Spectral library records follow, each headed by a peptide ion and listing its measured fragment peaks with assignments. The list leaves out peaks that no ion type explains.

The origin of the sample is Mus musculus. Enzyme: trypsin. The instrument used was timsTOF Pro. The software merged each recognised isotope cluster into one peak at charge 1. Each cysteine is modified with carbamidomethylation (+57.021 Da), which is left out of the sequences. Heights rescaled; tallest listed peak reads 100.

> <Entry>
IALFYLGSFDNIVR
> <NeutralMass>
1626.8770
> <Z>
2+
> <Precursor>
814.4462
   Ion m/z         RA Annotation
================================
    261.16          3 internal-LF
    283.14          2 internal-FY-28
    298.21         10         b3
    311.14          4 internal-FY
    332.20          3 internal-ALF
    417.28          8         a4
    424.22         15 internal-LFY
    445.28          6         b4
    495.26         18 internal-ALFY
    501.31          9         y4
    537.30          5 internal-LFYL
    580.35         11         a5
    608.34         26         b5
    616.34          8         y5
    665.84          3    y11(2+)
    693.43          3         a6
    721.43          7         b6
    763.41         19         y6
    832.43          8      y7-18
    850.44         24         y7
    907.46        100         y8
   1012.55          2         b9
   1020.54         51         y9
   1165.60          2     y10-18
   1183.61         38        y10
   1330.68          8        y11
   1443.76          7        y12
ID confidence: 99%